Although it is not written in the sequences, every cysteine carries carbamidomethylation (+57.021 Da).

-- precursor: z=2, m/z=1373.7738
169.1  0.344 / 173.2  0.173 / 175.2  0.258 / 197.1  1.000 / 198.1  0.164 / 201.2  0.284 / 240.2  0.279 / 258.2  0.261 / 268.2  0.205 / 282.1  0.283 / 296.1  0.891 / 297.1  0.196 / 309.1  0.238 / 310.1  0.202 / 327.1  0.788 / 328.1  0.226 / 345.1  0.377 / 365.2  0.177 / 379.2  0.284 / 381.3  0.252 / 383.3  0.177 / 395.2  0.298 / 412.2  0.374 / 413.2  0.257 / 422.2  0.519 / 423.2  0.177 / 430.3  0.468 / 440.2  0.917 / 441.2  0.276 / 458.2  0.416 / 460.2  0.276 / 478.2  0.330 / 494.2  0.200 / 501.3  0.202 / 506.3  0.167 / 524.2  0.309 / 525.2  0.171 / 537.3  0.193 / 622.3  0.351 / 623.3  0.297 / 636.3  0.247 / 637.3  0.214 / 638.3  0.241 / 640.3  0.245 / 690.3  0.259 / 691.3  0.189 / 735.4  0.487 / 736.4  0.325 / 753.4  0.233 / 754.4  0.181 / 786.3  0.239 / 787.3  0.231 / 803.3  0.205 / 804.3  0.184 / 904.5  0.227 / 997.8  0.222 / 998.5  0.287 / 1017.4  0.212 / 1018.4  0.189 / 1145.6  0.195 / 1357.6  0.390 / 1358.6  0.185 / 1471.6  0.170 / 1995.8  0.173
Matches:
#1 SLGSLPVVPLALENPIELTLTEWVR [99%]
PTMs: none
Elemental formula: C127H208N30O37
Calculated mass: 2745.5317 Da
Precursor mass error: +0.5 ppm
Explained intensity: 39%
Cleavages seen: 11 of 24
Matched peaks: 440.2 b5-H2O | 327.1 b4-H2O | 735.4 b8-H2O | 430.3 a5 | 458.2 b5 | 345.1 b4 | 201.2 b2 | 240.2 b3-H2O | 441.2 b5-H2O M+1 | 460.2 y3 | 258.2 b3 | 690.3 y5 | 175.2 y1 | 636.3 b7-H2O | 786.3 y6-NH3 | 753.4 b8 | 904.5 y7 | 997.8 y17++ | 1017.4 y8 | 803.3 y6 | 1145.6 y20++ | 537.3 b6-H2O | 173.2 a2

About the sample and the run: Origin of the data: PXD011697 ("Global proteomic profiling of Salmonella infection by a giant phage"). Material from Salmonella phage SPN3US was analysed. The sample: material: cells; medium: M9CA medium with glucose. Digestion: trypsin. Analysis was carried out on Orbitrap Fusion Lumos. Low-resolution MS/MS; allow 0.5 m/z on fragment masses.